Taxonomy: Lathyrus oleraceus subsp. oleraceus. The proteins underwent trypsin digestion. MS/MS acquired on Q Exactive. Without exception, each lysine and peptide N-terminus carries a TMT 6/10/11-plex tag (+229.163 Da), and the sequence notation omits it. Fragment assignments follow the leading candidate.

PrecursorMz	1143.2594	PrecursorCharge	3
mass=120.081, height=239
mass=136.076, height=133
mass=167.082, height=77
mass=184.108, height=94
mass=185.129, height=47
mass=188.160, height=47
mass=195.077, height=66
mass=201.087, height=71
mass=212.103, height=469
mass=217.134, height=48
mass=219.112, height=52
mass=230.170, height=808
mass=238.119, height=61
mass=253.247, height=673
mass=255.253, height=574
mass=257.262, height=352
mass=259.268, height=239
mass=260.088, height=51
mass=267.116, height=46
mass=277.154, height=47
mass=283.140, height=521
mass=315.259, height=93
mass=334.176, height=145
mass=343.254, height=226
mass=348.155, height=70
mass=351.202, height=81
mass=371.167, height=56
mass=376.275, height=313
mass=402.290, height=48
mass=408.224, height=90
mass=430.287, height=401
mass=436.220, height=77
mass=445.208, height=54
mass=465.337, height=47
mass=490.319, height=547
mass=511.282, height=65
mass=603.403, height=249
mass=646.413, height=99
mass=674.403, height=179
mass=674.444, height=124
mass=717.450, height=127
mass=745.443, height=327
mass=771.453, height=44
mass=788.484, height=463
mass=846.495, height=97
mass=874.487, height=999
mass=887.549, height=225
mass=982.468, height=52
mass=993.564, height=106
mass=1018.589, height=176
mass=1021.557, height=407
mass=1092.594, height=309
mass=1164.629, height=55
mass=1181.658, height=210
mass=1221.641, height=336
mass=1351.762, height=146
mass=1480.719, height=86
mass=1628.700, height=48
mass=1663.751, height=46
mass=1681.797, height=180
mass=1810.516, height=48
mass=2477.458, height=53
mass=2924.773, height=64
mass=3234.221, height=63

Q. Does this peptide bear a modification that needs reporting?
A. No modification to report.

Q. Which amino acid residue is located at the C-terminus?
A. K (lysine).

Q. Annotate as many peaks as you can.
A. 120.081 (immonium F), 136.076 (immonium Y), 184.108 (internal NP-CO), 185.129 (internal AL), 201.087 (internal AE), 212.103 (internal NP), 219.112 (internal FA), 230.170 (cleaved tag), 260.088 (internal SGD), 277.154 (internal LY), 283.140 (internal PNA), 315.259 (a1), 334.176 (internal GLY), 343.254 (b1), 348.155 (internal FAE), 376.275 (y1), 402.290 (a2), 430.287 (b2), 445.208 (internal PFAE), 490.319 (y2), 603.403 (y3), 646.413 (a4), 674.403 (b4), 674.444 (y4), 717.450 (a5), 745.443 (b5), 771.453 (y5-NH3), 788.484 (y5), 846.495 (a6), 874.487 (b6), 887.549 (y6), 993.564 (a7), 1018.589 (y7), 1021.557 (b7), 1092.594 (b8), 1164.629 (y8-NH3), 1181.658 (y8), 1221.641 (b9), 1351.762 (y10), 1480.719 (b12), 1681.797 (b14)

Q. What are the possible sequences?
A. LSPFAEFAESGDSNPNALGLYMVNALNK [99%]